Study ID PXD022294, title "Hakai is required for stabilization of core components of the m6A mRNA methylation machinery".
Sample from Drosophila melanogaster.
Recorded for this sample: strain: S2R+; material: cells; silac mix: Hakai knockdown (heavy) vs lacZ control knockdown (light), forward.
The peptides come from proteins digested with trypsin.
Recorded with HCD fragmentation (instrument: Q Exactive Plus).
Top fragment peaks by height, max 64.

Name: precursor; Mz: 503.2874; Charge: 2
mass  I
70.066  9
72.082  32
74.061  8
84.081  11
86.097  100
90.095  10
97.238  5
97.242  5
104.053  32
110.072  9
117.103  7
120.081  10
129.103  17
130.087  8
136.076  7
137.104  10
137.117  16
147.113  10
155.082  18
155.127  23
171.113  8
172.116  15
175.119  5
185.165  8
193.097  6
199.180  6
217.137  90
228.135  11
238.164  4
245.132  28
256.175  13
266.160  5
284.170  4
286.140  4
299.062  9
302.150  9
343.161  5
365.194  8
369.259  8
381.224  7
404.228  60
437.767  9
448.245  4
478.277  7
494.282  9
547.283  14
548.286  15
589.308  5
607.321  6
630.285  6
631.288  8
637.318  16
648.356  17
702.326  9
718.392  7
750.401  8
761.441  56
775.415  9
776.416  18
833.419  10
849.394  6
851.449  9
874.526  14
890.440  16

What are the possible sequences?
1) MIINHIEK[Label:13C(6)15N(2)] (98%)

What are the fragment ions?
86.097 = Imm-L/I | 217.137 = a2 | 761.441 = y6 | 104.053 = Imm-M | 245.132 = b2 | 155.127 = y1 | 648.356 = y5 | 137.117 = y1-H2O | 874.526 = y7 | 228.135 = int(IN) | 494.282 = parent-H2O²⁺ | 110.072 = Imm-H | 851.449 = b7 | 437.767 = y7²⁺ | 365.194 = int(INH) | 478.277 = int(IINH) | 381.224 = y6²⁺ | 266.160 = y2-H2O | 284.170 = y2

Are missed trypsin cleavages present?
No missed sites.